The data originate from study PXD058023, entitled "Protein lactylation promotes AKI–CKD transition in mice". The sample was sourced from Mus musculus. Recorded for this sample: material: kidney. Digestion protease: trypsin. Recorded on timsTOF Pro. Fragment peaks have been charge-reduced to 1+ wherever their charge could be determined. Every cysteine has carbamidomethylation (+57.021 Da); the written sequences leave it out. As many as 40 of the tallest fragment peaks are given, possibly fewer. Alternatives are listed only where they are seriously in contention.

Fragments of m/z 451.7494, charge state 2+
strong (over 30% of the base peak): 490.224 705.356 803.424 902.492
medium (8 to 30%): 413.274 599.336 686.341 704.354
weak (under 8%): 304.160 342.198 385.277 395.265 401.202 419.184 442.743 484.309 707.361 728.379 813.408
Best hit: VVK[+86.0368]ADER
ID confidence: 90%
Modified residues: hydroxyisobutyrylation on K3
Elemental formula: C38H67N11O14
Precursor mass error: -2.9 ppm
Matched intensity: 87%
Bond coverage: 6 of 6
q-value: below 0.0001
Precursor neutral mass: 901.484 Da
Order not fixed by the main ion series: none
Peak annotations: 304.160 = y2 | 419.184 = y3 | 490.224 = y4 | 704.354 = y5 | 803.424 = y6 | 413.274 = b3 | 484.309 = b4 | 599.336 = b5 | 728.379 = b6 | 686.341 = y5-H2O | 395.265 = b3-H2O | 385.277 = a3 | 442.743 = p-H2O 2+ | 902.492 = p | 401.202 = internal K[+86.0368]AD